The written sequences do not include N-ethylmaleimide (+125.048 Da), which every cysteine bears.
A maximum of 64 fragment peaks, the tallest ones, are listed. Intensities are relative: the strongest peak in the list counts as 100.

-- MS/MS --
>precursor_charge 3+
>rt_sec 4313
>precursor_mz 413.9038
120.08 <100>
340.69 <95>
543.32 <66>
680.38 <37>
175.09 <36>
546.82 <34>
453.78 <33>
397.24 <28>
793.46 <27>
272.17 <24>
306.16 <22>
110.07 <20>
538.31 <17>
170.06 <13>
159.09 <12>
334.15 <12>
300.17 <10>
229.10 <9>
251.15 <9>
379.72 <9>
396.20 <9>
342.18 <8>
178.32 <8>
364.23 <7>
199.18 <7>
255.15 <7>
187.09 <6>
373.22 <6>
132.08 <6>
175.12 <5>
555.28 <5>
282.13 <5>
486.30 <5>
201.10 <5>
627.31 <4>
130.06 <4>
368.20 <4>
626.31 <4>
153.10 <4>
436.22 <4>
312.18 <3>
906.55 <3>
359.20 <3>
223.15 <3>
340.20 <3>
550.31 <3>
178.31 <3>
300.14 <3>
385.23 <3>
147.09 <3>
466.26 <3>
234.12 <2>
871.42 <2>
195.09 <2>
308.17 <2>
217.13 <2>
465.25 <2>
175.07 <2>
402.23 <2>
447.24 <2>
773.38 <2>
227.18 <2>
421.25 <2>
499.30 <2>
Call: FWILHGLTPR (high, 99%)
Modifications: none; Elemental formula: C61H90N16O12; Precursor mass error: -2.3 ppm; Explained intensity: 77%
Annotation: immonium H = 110.07, immonium F = 120.08, immonium W = 159.09, y1 = 175.12, internal HG = 195.09, internal IL-CO = 199.18, internal LH-CO = 223.15, internal IL = 227.18, internal LH = 251.15, y2-NH3 = 255.15, y2 = 272.17, internal WI = 300.17, a2 = 306.16, internal LHG = 308.17, b2 = 334.15, y6^2 = 340.69, internal ILH = 364.23, y3 = 373.22, y7^2 = 397.24, internal ILHG = 421.25, b3 = 447.24, y8^2 = 453.78, y4 = 486.30, y9-NH3^2 = 538.31, y5 = 543.32, y9^2 = 546.82, internal WILH = 550.31, y6 = 680.38, y7 = 793.46, y8 = 906.55

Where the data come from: Organisms in this study: Yarrowia lipolytica and Rhodotorula toruloides. Digestion was done with trypsin. Spectra were acquired by HCD fragmentation.